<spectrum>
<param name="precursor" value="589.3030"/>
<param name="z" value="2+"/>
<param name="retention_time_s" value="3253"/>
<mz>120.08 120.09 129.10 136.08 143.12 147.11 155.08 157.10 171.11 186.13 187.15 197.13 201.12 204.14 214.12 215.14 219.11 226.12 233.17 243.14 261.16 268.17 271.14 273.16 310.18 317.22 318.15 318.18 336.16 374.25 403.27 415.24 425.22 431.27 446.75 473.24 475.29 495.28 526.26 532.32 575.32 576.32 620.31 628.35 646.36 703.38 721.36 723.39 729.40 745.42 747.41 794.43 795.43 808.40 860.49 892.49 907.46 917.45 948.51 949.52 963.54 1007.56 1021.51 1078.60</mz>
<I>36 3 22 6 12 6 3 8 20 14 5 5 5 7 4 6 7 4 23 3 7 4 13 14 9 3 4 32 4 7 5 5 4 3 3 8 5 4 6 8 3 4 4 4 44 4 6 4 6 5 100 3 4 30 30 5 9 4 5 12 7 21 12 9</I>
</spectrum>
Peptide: GVNVSTFYYK
How sure: high
Next best: -
Theoretical neutral mass: 1176.5815 Da
Residues whose order the peaks leave open: G1-V2
Marked peaks: imm(F) at 120.08, y6 at 808.40, a2 at 129.10, b3 at 271.14, y8 at 1021.51, y2 at 310.18, y7 at 907.46, y3 at 473.24, b2 at 157.10, y5 at 721.36, y1 at 147.11, imm(Y) at 136.08, internal-STF-H2O at 318.15, internal-STF at 336.16, y4 at 620.31
Apparently also in the isolation window: VAFITGGGTGLGK [z=2] - b2 at 171.11, y2 at 204.14, y3 at 317.22, b3 at 318.18, b4 at 431.27, y5 at 475.29, b5 at 532.32, b7 at 646.36, y9 at 747.41, y10 at 860.49, y11 at 1007.56, y12 at 1078.60

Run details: The peptides come from proteins digested with trypsin. Data were collected with HCD fragmentation on Orbitrap Fusion Lumos.